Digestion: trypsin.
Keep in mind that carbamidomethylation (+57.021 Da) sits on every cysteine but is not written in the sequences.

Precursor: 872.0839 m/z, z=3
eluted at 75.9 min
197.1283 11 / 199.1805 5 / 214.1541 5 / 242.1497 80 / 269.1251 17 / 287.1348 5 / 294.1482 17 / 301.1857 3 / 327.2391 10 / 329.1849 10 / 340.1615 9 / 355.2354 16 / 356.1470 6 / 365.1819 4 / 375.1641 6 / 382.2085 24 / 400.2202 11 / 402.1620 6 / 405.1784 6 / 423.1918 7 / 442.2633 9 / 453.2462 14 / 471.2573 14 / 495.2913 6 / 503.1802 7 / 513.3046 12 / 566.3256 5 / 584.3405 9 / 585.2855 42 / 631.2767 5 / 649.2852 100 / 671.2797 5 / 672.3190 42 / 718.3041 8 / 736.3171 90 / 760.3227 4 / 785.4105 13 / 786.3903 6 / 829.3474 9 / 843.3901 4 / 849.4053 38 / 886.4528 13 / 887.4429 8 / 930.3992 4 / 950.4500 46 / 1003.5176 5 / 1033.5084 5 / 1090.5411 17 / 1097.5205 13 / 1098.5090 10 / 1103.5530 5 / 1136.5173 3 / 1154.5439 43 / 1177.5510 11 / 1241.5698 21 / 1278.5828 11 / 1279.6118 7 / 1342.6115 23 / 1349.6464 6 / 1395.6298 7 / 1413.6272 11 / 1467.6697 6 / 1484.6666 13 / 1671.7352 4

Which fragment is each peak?
y2 +M[Oxidation]K 294.15, y3 +E 423.19, y5 +PE 649.29, y6 +S 736.32, y7 +L 849.41, y8 +T 950.45, y9 +F 1097.52, y10 +G 1154.54, y11 +S 1241.57, y12 +T 1342.61, b3 +GAI 242.15, b4 +I 355.24, b5 +S 442.26, b6 +A 513.30, b7 +A 584.34, y3-H2O 405.18, y5-CH4SO 585.29, y5-H2O 631.28, y6-CH4SO 672.32, y6-H2O 718.30, y8-CH4SO 886.45, y10-CH4SO 1090.54, y10-H2O 1136.52, y13-H2O 1395.63, y14-NH3 1467.67, b6-H2O 495.29, b7-H2O 566.33, a3 214.15, a4 327.24, internal SAAG 287.13, internal PEE 356.15, internal STW 375.16, internal PEEM[Oxidation] 503.18

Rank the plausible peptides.
GAIISAAGDSTWAATSGFTLSPEEM[Oxidation]K
Estimated confidence: 0.99

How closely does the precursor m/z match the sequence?
Taking 872.0829 as the calculated m/z, the error equals +1.2 ppm.

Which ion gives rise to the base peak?
m/z 649.2852: y5, the last 5 residues (PEEMK), charge 1+.

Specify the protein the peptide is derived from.
Profilin (SMACR_00958, A0A8S8ZRR2), residues 20 to 45.